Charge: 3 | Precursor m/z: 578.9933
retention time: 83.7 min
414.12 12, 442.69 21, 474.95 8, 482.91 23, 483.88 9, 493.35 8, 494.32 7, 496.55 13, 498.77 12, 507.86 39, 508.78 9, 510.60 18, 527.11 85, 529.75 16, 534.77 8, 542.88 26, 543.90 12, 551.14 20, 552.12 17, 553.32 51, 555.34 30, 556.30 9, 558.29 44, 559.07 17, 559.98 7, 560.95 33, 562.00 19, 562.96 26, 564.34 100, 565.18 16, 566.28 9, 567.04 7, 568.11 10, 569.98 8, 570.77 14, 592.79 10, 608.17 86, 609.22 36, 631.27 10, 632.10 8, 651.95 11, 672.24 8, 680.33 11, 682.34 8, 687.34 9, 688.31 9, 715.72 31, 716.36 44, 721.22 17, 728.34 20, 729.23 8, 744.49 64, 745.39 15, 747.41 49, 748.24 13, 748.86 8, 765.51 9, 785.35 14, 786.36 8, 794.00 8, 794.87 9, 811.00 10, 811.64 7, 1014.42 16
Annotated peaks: {"y5": 551.14, "y6": 608.17, "y7": 721.22, "y14^2": 747.41, "b9": 1014.42, "b9^2": 507.86, "b10^2": 564.34, "b11^2": 592.79, "b5-H2O": 568.11, "b9-H2O^2 or y14^3": 498.77, "b15^2 or y15-H2O^2": 794.87, "y6 isotope": 609.22}
Best candidate: (+57.02)-ALTDKVTDLLGGLFSK - 40%

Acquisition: The digesting enzyme was trypsin. Fragmentation was carried out by CID. Fragment tolerance: 0.5 m/z.